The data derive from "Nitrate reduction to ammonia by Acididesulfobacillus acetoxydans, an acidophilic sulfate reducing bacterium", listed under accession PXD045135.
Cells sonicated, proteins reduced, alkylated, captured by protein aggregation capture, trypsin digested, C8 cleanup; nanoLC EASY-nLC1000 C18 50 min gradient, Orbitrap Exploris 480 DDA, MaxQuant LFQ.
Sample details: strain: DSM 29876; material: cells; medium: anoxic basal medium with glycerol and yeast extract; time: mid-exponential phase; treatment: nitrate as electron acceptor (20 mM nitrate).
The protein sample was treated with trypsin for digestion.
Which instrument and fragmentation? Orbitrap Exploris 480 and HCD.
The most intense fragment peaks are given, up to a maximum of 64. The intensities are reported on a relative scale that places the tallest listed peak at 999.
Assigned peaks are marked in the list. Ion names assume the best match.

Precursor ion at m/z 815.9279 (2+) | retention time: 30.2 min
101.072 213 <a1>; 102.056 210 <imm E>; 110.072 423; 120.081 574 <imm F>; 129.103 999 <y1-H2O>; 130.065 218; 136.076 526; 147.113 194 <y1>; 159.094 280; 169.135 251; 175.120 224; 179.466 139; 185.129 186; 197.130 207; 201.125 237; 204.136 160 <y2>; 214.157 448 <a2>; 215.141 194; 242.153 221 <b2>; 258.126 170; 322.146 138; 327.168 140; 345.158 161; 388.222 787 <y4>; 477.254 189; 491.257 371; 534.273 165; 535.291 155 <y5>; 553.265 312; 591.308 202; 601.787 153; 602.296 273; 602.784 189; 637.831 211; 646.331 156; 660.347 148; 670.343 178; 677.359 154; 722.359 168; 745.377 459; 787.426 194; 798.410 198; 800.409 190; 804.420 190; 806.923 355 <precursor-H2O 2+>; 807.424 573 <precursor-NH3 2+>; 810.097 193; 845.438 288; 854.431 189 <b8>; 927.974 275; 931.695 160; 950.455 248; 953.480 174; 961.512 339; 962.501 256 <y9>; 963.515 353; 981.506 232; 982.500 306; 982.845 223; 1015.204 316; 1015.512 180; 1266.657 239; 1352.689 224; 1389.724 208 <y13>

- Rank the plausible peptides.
  QIAQDLGQELFPSGK
Assignment confidence: 98%
Lower-ranked matches: none

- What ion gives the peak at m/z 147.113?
  m/z 147.113 is labelled y1, which refers to the last residue (K), charge 1+.

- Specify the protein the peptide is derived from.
  Major facilitator super MFS 1 (DEACI_1354, A0A8S0WX38), residues 223 to 237.

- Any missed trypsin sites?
  None present.